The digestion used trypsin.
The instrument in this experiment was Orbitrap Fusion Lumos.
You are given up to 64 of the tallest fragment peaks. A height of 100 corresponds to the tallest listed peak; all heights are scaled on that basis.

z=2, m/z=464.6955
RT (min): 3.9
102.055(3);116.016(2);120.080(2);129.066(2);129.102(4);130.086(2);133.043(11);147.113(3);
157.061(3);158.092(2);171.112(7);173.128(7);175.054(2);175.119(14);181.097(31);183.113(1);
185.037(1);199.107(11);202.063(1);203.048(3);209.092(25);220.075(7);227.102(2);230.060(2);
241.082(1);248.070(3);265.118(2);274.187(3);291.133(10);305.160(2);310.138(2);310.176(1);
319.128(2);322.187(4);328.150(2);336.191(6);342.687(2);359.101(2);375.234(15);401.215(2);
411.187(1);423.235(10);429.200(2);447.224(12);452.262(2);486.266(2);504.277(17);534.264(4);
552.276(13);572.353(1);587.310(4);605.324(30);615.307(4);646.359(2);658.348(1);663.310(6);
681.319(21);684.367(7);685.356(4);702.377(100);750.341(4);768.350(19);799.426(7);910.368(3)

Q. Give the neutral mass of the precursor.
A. Taking the proton mass 1.00728 off the m/z and then multiplying by 2 gives 927.376 Da.

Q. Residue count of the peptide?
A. 7 amino acid residues.

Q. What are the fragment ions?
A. y1 175.119 | y2 322.187 | y3 423.235 | y4 552.276 | y5 681.319 | y6 768.350 | b2 248.070 | y1-17 158.092 | y2-17 305.160 | y4-18 534.264 | y5-18 663.310 | y6-18 750.341 | b2-18 230.060 | b3-18 359.101 | a1 133.043 | a2 220.075 | imm. E 102.055 | imm. F 120.080

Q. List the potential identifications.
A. C(+57.02)SEETFR
Match confidence: very strong, 99%

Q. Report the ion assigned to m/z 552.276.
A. m/z 552.276 is due to y4, that is, the last 4 residues (ETFR), charge 1+.